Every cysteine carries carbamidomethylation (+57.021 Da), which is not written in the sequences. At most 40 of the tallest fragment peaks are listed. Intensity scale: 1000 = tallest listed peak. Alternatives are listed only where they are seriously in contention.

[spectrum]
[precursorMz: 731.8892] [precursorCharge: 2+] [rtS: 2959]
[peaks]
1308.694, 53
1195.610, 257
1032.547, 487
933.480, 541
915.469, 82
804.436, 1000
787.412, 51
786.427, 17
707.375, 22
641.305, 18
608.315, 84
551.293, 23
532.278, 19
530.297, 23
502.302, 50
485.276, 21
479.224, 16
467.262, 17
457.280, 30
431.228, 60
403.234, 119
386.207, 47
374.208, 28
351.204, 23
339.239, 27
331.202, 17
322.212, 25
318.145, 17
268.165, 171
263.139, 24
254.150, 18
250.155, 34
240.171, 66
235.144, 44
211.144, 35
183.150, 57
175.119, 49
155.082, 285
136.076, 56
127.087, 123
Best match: GPLYVEPVGGGVYR
Assignment confidence: 99%
Formula: C68H103N17O19 | Calculated monoisotopic mass: 1461.7616 Da | Explained intensity: 93% | Protein's organism: Schistosoma mansoni | Residues the ladder does not order: G1-P2, P7-V8, G10-Y13
Peak identities: 175.119 = y1, 551.293 = y5, 608.315 = y6, 804.436 = y8, 933.480 = y9, 1032.547 = y10, 1195.610 = y11, 1308.694 = y12, 155.082 = b2, 268.165 = b3, 431.228 = b4, 530.297 = b5, 787.412 = y8-NH3, 915.469 = y9-H2O, 250.155 = b3-H2O, 127.087 = a2, 240.171 = a3, 403.234 = a4, 502.302 = a5, 183.150 = internal PL-CO, 211.144 = internal PL, 235.144 = internal YV-CO, 254.150 = internal PVG, 263.139 = internal YV, 374.208 = internal PLY, 467.262 = internal PVGGGV, 136.076 = Y immonium

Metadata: Biological source: Schistosoma mansoni. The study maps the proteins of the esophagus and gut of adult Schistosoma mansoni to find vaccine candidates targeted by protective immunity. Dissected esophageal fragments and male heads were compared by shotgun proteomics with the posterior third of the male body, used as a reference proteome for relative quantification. The sample: material: esophageal fragment; time: adult, 45 days after mouse infection. Enzymatic digestion was performed using trypsin.